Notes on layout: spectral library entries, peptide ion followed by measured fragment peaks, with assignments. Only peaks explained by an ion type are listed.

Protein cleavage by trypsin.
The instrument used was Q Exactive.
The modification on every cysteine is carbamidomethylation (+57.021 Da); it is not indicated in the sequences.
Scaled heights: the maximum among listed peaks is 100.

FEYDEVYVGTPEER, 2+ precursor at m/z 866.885
175.119: 19 "y1"
235.145: 5 "internal VY-CO"
245.077: 18 "internal DE"
249.124: 38 "a2"
263.139: 29 "internal VY"
277.119: 59 "b2"
279.098: 10 "internal YD"
304.162: 19 "y2"
344.145: 7 "internal DEV"
408.140: 24 "internal EYD"
440.180: 9 "b3"
507.213: 7 "internal YDEV"
513.230: 9 "y4-NH3"
530.257: 32 "y4"
537.185: 6 "internal EYDE"
555.208: 9 "b4"
631.306: 6 "y5"
688.327: 79 "y6"
787.396: 39 "y7"
950.455: 100 "y8"
1049.526: 40 "y9"
1178.571: 24 "y10"
1293.595: 26 "y11"
1456.661: 29 "y12"
Probability: 0.99

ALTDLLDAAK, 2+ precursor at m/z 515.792
157.134: 100 "a2"
185.129: 46 "b2"
187.144: 6 "internal LT-CO"
201.124: 23 "y2-NH3"
215.139: 9 "internal LT"
217.081: 6 "internal TD"
218.150: 11 "y2"
229.119: 5 "internal DL"
289.187: 24 "y3"
330.166: 11 "internal LTD"
342.202: 7 "internal DLL"
404.214: 26 "y4"
630.381: 23 "y6"
745.408: 28 "y7"
846.451: 61 "y8"
Probability: 0.99

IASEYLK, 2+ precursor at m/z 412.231
84.045: 1 "imm. E-H2O"
84.081: 4 "imm. K-NH3"
86.097: 100 "imm. L/I"
102.055: 3 "imm. E"
129.102: 5 "y1-H2O"
136.076: 14 "imm. Y"
147.113: 7 "y1"
157.133: 15 "a2"
185.128: 10 "b2"
217.082: 2 "internal SE"
260.197: 2 "y2"
380.144: 5 "internal SEY"
423.258: 2 "y3"
639.334: 13 "y5"
710.371: 14 "y6"
Probability: 0.95